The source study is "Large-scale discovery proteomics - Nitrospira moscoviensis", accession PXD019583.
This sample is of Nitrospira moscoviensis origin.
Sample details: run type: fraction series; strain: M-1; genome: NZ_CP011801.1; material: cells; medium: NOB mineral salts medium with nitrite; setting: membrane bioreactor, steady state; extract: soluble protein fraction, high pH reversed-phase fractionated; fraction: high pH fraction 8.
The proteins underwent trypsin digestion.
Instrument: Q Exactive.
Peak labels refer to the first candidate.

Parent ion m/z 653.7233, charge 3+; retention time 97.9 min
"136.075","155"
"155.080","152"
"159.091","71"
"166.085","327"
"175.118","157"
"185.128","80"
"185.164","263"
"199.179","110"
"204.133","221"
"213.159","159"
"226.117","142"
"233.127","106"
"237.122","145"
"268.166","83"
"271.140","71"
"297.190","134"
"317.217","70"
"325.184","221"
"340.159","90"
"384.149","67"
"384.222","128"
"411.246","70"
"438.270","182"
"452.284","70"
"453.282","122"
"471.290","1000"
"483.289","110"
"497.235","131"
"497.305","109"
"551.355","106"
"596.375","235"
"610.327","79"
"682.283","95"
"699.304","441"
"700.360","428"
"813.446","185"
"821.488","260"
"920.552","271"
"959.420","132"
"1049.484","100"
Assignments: 204.133: y2 +GK; 317.217: y3 +I; 471.290: y5 +PG; 700.360: y8 +GGD; 813.446: y9 +I; 213.159: b2 +VL; 384.222: b5 +GGG; 483.289: b6 +V; 596.375: b7 +I; 821.488: b10 +PGA; 920.552: b11 +V; 185.164: a2; 155.080: internal PG; 226.117: internal PGA; 268.166: internal IPG; 271.140: internal GGGV; 325.184: internal PGAV; 438.270: internal PGAVI; 551.355: internal PGAVIL
Interpretation: VLGGGVIPGAVILIGGDPGIGK
Match confidence: firm
Modifications: none
Formula: C90H155N23O25
Calculated monoisotopic mass: 1958.1564 Da
Error: -4.3 ppm
Matched intensity: 61%
Backbone bonds with an ion: 11 of 21
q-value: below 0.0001
Protein: DNA repair protein RadA (radA, A0A0K2GBC9)
Taxon: Nitrospira moscoviensis
Observed mass: 1958.148 Da